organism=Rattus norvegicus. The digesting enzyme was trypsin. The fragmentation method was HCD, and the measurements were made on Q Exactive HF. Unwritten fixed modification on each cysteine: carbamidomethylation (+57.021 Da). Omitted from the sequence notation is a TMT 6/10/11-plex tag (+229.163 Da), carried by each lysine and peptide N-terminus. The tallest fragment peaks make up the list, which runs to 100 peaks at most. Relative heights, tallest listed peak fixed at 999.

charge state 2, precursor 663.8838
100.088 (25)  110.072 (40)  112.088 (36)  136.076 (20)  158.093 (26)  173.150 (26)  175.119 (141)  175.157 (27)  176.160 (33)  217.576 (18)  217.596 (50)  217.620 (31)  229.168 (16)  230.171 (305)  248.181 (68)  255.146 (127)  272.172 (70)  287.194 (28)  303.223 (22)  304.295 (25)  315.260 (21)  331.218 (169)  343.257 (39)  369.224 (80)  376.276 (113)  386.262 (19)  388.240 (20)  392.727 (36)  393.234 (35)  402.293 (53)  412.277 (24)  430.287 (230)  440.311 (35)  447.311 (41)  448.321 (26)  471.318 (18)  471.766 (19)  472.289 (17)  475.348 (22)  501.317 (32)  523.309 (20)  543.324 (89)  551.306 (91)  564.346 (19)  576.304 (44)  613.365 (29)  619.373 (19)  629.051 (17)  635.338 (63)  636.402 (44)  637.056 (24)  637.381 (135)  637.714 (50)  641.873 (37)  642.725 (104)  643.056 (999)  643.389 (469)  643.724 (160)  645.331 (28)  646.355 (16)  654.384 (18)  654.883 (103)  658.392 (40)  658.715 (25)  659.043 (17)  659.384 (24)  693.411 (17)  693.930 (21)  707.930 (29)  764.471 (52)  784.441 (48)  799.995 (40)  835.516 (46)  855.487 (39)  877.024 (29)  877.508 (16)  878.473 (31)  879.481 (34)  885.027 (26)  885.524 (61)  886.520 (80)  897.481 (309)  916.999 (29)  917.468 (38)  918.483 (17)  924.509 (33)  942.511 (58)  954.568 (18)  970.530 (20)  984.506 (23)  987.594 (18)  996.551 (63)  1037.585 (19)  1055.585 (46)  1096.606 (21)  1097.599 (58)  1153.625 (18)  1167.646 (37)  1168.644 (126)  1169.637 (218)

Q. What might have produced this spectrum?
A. TVPQEASLPR (99%)

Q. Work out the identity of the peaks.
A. 175.119: y1 +R | 272.172: y2 +P | 472.289: y4 +SL | 543.324: y5 +A | 897.481: y8 +PQE | 996.551: y9 +V | 331.218: b1 +T | 430.287: b2 +V | 784.441: b5 +PQE | 942.511: b7 +AS | 158.093: y1-NH3 | 255.146: y2-NH3 | 412.277: b2-H2O | 924.509: b7-H2O | 1037.585: b8-H2O | 303.223: a1 | 402.293: a2 | 654.883: p-H2O(2+) | 112.088: imm R-NH3 | 230.171: cleaved tag

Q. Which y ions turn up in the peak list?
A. y1, y2, y4, y5, y8 and y9.

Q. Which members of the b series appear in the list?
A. b1, b2, b5 and b7.

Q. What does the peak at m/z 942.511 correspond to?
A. That peak, m/z 942.511, is b7: the first 7 residues (TVPQEAS), charge 1+.

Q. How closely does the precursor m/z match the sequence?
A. The m/z should be 663.8826 in theory, so the error is +1.8 ppm.